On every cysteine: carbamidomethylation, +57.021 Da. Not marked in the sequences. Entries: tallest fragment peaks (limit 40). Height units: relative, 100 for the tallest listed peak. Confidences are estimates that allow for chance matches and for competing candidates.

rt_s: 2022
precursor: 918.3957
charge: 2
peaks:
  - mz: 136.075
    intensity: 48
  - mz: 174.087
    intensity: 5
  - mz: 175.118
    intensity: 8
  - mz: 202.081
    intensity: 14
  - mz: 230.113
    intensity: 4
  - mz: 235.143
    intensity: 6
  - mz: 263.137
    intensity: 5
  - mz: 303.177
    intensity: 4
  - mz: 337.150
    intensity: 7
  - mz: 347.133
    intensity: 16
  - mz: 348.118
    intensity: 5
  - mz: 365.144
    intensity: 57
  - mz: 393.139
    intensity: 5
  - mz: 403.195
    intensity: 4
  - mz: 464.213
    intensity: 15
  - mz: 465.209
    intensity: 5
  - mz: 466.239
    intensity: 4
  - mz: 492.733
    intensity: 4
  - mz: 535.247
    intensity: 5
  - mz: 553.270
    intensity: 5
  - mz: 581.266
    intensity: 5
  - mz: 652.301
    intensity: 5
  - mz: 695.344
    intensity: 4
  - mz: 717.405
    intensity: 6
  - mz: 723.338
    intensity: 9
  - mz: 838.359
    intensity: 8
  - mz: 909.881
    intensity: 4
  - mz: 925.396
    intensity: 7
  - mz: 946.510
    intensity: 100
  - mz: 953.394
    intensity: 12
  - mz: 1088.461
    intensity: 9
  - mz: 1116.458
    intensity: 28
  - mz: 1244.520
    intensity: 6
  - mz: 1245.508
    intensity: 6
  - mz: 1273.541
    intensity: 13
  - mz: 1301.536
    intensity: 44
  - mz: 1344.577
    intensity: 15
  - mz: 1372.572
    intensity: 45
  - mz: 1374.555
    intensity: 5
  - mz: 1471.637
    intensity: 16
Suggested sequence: NSYVAGQYDDAAS(fo)YQR
ID confidence: very likely
Modified residues: formylation on S13; Calculated monoisotopic mass: 1834.7758 Da; Mass error: +0.6 ppm; Share of listed intensity explained: 67%; Cleavages seen: 14 of 15; Protein's organism: Homo sapiens; Neutral mass: 1834.777 Da; Order taken from the database: N1-S2
Marked peaks:
mz,ion
175.118,y1
303.177,y2
466.239,y3
581.266,y4
652.301,y5
723.338,y6
838.359,y7
953.394,y8
1116.458,y9
1244.520,y10
1301.536,y11
1372.572,y12
1471.637,y13
202.081,b2
365.144,b3
464.213,b4
535.247,b5
347.133,b3-H2O
348.118,b3-NH3
174.087,a2
337.150,a3
909.881,precursor-NH3++
235.143,internal YV-CO
263.137,internal YV
136.075,imm. Y

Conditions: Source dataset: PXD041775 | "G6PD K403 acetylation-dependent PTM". The origin of the sample is Homo sapiens. The study asks which posttranslational modifications of G6PD depend on acetylation of lysine 403. Site-specifically acetylated, Flag-tagged G6PD (acetyl-K403, or a control variant) was expressed in HEK293T cells by genetic code expansion, co-expressed with active Fyn kinase or catalytically inactive Fyn. It was then immunoprecipitated and analysed by LC-MS/MS for modification sites. Experimental condition: strain: HEK293T; material: immunoprecipitated Flag-tagged G6PD (gel band); extract: anti-Flag immunoprecipitation, in-gel tryptic digest. Proteolysis was carried out with trypsin. MS2 spectra: HCD, acquired on Q Exactive.